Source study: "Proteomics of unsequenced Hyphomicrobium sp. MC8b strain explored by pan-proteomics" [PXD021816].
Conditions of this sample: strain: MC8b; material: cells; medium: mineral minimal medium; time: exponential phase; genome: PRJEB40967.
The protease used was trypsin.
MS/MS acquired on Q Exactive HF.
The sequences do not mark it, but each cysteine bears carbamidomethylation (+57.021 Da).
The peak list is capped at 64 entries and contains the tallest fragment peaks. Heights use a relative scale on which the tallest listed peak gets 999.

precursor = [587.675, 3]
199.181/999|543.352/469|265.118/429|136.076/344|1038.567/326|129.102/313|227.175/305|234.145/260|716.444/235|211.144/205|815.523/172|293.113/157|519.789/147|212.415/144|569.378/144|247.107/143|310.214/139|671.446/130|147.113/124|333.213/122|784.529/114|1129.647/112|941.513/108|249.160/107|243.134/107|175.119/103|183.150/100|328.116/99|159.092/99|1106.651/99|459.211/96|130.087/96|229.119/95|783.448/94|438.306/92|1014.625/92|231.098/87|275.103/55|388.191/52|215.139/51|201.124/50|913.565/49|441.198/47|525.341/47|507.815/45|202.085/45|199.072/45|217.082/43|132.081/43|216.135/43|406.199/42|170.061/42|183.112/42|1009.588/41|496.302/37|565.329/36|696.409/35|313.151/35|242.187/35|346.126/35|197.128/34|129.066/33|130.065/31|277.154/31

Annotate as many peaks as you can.
y1 +K	147.113
y2 +S	234.145
y3 +V	333.213
y5 +PI	543.352
y6 +K	671.446
y7 +L	784.529
y8 +E	913.565
y9 +T	1014.625
y9^2+	507.815
y10 +D	1129.647
y10^2+	565.329
b2 +LI	227.175
y1-H2O	129.102
y1-NH3	130.087
y2-H2O	216.135
y4-NH3^2+	215.139
y5-H2O	525.341
a2	199.181
internal PI-CO	183.150
internal DT-H2O	199.072
internal LD-CO	201.124
internal PI	211.144
internal DT	217.082
internal LD	229.119
internal TE	231.098
internal LK	242.187
internal IE	243.134
internal YL-CO	249.160
internal EY-CO	265.118
internal EY-H2O	275.103
internal YL	277.154
internal EY	293.113
internal PIV	310.214
internal DTE-H2O	328.116
internal DTE	346.126
internal IEY	406.199
internal KPIV	438.306
internal LDTE	459.211
immonium Y	136.076

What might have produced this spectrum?
LIEYLDTELKPIVSK [0.99]

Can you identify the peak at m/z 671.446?
The signal at m/z 671.446 corresponds to y6, namely the last 6 residues (KPIVSK), charge 1+.

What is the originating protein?
ATP-dependent Clp protease ATP-binding subunit ClpA (SAMN04488557_0959, A0A1I7N0T6, Hyphomicrobium facile), residues 60 to 74 (other genes whose proteins hold it: 1).

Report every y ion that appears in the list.
y1, y2, y3, y5, y6, y7, y8, y9 and y10.

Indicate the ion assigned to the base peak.
m/z 199.181 is due to a2, that is, the first 2 residues (LI), charge 1+, minus CO.